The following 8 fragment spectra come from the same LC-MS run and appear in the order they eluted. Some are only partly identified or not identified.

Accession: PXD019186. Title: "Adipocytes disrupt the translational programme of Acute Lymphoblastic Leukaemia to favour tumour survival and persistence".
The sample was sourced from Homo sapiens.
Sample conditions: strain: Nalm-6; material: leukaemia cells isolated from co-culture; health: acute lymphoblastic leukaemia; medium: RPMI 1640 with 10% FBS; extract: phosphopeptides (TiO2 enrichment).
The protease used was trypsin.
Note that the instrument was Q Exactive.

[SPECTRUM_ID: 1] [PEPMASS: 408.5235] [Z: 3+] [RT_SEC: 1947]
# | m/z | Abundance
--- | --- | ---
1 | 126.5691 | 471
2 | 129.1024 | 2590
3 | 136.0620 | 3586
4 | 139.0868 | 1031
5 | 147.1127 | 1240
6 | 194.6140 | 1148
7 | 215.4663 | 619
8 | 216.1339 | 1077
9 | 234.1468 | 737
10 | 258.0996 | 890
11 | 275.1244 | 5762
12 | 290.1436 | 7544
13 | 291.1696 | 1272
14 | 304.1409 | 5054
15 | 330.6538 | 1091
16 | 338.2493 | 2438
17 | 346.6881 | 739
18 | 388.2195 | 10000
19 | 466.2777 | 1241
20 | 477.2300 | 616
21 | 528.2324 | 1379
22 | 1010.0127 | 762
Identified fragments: {"y4": 388.22, "b2": 275.12, "y1-H2O": 129.10, "b5-H3PO4": 528.23, "y3": 291.17, "y1": 147.11, "y4^2+": 194.61, "y2-H2O": 216.13, "y2": 234.15}
Assignment: HHPSS[Phospho]PLPGSK
Reliability: fair
Alternatives: HHPS[Phospho]SPLPGSK, speculative
The fragments leave the site open.

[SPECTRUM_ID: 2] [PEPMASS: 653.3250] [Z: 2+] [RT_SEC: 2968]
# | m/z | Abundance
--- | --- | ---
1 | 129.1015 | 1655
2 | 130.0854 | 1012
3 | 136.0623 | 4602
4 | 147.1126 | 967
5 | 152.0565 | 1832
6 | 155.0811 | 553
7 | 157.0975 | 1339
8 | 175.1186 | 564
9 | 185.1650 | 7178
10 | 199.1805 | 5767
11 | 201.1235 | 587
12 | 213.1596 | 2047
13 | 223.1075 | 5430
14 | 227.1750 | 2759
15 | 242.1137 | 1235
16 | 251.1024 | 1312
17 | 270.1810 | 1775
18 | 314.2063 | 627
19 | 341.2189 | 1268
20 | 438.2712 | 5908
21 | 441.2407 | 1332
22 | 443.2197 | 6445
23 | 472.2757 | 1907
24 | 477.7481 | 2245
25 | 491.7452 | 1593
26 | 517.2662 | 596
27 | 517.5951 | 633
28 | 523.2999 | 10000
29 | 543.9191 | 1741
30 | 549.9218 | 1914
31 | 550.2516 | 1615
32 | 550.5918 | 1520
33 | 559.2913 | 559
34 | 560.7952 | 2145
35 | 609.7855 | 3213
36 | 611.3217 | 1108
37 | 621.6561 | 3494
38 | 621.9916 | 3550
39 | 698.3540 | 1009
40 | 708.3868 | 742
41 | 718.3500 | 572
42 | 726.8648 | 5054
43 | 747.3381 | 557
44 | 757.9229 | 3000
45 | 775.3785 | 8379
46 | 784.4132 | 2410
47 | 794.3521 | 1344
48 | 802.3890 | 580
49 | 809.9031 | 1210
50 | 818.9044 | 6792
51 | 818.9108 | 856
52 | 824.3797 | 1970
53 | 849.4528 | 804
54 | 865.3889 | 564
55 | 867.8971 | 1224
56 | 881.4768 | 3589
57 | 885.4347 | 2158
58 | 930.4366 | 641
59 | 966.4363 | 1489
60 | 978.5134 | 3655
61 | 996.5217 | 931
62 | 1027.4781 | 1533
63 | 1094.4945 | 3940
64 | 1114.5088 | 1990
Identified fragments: {"a2": 185.17, "y4": 438.27, "y8": 784.41, "b2": 213.16, "b3": 270.18, "y1-H2O": 129.10, "b4": 341.22, "y1-NH3": 130.09, "y1": 147.11}
Assignment: LVGAT[Phospho]ATSSPPPK
Reliability: fair

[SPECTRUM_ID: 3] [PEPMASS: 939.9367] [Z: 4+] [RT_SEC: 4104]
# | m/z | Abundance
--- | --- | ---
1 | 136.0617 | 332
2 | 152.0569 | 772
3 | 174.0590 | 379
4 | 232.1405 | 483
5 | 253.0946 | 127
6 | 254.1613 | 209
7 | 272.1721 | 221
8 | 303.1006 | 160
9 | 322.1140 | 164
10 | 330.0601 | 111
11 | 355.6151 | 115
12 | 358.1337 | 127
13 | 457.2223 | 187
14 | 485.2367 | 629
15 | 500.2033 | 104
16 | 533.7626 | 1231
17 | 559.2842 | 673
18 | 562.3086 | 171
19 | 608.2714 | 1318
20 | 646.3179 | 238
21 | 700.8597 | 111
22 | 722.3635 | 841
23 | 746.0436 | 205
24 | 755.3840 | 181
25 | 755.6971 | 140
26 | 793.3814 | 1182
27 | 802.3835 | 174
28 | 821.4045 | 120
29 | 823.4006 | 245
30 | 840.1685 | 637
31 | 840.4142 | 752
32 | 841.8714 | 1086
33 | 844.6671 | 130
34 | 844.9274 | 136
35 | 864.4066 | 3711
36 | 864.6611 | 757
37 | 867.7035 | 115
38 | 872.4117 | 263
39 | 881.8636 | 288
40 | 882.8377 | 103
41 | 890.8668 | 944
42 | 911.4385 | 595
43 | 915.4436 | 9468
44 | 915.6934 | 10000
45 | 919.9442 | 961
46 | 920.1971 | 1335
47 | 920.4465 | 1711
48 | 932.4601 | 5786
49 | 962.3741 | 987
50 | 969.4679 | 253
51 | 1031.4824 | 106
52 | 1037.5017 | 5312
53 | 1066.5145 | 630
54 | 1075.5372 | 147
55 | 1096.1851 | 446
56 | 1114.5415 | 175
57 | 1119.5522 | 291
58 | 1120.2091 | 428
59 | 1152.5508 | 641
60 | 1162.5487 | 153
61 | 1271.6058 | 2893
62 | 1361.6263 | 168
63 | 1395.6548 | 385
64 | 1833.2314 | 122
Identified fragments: {"p-H3PO4^4+ isotope": 915.69, "p-H3PO4^4+": 915.44, "y25^3+": 932.46, "y19^2+": 1037.50, "b8-H3PO4": 864.41, "y23^2+": 1271.61, "b10^2+": 608.27, "y10^2+": 533.76, "b14-H3PO4^2+": 793.38, "b8": 962.37, "int. PRPQQD": 722.36, "b10-H3PO4^2+": 559.28, "y10": 1066.51, "y9^2+": 485.24, "y2": 232.14, "y29^3+": 1096.19, "y13": 1395.65, "b1": 174.06, "y8": 872.41, "y9": 969.47, "y6": 646.32, "int. PR": 254.16, "b2": 303.10}
Assignment: [Acetyl]-MEPAPARS[Phospho]PRPQQDPARPQEPTMPPPETPSEGR
Reliability: good

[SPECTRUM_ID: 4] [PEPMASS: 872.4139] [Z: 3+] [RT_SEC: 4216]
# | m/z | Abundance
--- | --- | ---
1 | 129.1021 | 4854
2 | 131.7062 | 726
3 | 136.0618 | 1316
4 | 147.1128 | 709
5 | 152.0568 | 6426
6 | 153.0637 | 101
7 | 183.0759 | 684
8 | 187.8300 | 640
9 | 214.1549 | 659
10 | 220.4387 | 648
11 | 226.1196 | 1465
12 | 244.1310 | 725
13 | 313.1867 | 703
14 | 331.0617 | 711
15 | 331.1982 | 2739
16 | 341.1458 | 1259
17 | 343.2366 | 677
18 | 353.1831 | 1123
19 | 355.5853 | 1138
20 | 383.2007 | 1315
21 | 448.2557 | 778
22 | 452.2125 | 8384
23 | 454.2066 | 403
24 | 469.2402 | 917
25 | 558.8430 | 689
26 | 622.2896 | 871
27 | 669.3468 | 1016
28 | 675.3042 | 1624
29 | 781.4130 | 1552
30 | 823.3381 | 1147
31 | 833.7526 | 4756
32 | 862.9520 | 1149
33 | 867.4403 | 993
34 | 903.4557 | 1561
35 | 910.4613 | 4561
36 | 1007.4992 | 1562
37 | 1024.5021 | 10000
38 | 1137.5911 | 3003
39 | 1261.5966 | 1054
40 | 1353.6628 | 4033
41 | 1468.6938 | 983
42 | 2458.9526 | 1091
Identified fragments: {"b9": 1024.50, "y1-H2O": 129.10, "b8": 910.46, "b12": 1353.66, "b10": 1137.59, "y3": 331.20, "b7": 781.41, "b3": 383.20, "b13": 1468.69, "y5-H3PO4^2+": 244.13, "y1": 147.11, "y3-H2O": 313.19}
Assignment: RPEPSTLENITDDKYATVSS[Phospho]PSK
Reliability: tentative
Alternatives: RPEPSTLENITDDKY[Phospho]ATVSSPSK, speculative; RPEPSTLENITDDKYATVS[Phospho]SPSK, speculative; RPEPSTLENITDDKYAT[Phospho]VSSPSK, speculative
The fragments leave the site open.

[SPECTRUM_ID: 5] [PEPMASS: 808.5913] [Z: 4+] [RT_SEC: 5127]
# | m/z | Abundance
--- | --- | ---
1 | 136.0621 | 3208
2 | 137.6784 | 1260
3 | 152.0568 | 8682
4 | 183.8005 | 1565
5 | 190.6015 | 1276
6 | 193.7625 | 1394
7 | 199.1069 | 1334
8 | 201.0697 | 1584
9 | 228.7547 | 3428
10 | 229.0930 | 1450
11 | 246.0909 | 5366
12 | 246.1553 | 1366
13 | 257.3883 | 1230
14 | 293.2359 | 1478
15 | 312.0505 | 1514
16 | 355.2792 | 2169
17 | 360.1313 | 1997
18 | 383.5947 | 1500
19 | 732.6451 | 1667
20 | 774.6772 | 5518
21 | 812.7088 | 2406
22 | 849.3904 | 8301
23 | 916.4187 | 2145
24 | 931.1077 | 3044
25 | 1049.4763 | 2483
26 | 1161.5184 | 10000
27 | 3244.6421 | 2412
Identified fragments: {"b2": 246.09, "b3": 360.13, "y2": 246.16}
Assignment: MNNLQLPQHEAFNDEDEDRLS[Phospho]EIS[Phospho]AR
Reliability: tentative

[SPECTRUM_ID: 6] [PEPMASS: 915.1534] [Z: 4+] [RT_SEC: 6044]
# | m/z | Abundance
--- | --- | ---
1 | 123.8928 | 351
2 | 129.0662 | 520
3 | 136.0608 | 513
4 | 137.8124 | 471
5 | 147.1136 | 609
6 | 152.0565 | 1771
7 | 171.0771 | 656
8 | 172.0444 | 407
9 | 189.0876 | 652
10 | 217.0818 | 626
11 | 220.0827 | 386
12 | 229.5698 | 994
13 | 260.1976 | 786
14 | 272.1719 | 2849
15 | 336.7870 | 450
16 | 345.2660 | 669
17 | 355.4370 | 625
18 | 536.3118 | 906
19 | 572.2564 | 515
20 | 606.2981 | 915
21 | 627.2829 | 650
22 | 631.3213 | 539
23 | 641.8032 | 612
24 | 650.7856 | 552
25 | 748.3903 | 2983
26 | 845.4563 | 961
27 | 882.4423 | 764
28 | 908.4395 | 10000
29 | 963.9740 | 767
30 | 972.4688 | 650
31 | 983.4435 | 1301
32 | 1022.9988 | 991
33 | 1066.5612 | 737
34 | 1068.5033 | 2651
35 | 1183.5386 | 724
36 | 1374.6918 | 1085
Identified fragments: {"y15^2+": 908.44, "y6": 748.39, "y17^2+": 1023.00, "y4": 536.31, "y2": 260.20, "y16-NH3^2+": 963.97, "a2": 189.09, "y16^2+": 972.47, "b2": 217.08, "y1": 147.11, "y10^2+": 631.32}
Assignment: TDPS[Phospho]LDLHSLS[Phospho]SAETQPAQEELREDPDFEIK
Reliability: speculative
Alternatives: TDPS[Phospho]LDLHSLSS[Phospho]AETQPAQEELREDPDFEIK, speculative; TDPS[Phospho]LDLHS[Phospho]LSSAETQPAQEELREDPDFEIK, speculative; TDPSLDLHS[Phospho]LSS[Phospho]AETQPAQEELREDPDFEIK, speculative
The fragments leave the site open.

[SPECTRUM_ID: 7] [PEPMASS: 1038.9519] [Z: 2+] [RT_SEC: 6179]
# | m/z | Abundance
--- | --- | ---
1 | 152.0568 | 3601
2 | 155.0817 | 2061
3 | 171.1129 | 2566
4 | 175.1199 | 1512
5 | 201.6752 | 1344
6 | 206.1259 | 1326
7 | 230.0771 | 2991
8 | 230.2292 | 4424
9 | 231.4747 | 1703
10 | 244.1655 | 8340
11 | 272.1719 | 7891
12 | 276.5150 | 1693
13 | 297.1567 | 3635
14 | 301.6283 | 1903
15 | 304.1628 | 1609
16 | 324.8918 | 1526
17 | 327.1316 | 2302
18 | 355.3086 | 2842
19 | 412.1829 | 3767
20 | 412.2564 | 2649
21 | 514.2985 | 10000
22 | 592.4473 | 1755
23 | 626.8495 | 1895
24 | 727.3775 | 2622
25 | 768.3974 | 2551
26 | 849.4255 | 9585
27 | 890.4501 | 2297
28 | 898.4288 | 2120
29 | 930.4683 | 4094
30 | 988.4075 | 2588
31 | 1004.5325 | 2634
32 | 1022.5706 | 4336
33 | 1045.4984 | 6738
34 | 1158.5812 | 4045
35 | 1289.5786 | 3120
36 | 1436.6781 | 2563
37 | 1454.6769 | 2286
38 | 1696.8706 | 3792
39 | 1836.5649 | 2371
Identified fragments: {"y4": 514.30, "int. PAQD": 412.18, "int. PAQ": 297.16, "y11": 1289.58, "b2": 230.08, "y7-H3PO4": 727.38, "y8": 988.41, "b3": 327.13, "y8-H3PO4": 890.45, "y2": 304.16, "y1": 175.12}
Assignment: DNPAQDFSTLYGSS[Phospho]PLER
Reliability: fair
Alternatives: DNPAQDFSTLYGS[Phospho]SPLER, speculative
The fragments leave the site open.

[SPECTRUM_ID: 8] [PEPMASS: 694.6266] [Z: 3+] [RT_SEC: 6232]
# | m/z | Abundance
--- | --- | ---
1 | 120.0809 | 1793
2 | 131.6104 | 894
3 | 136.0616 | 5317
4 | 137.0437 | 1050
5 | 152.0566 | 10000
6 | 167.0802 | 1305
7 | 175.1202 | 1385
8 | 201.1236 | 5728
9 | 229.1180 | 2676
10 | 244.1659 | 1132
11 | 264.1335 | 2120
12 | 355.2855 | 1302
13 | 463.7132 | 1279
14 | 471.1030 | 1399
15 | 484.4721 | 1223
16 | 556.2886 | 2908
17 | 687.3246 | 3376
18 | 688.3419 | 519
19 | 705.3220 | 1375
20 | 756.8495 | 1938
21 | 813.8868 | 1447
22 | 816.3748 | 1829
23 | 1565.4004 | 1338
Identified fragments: {"a2": 201.12, "y5": 687.32, "y4": 556.29, "b2": 229.12, "y13^2+": 756.85, "y6": 816.37, "F immonium": 120.08, "y1": 175.12, "y7-H2O^2+": 463.71}
Assignment: DLSSS[Phospho]PPGPYGQEMYAFR
Reliability: tentative
Alternatives: DLS[Phospho]SSPPGPYGQEMYAFR, speculative; DLSS[Phospho]SPPGPYGQEMYAFR, speculative
The fragments leave the site open.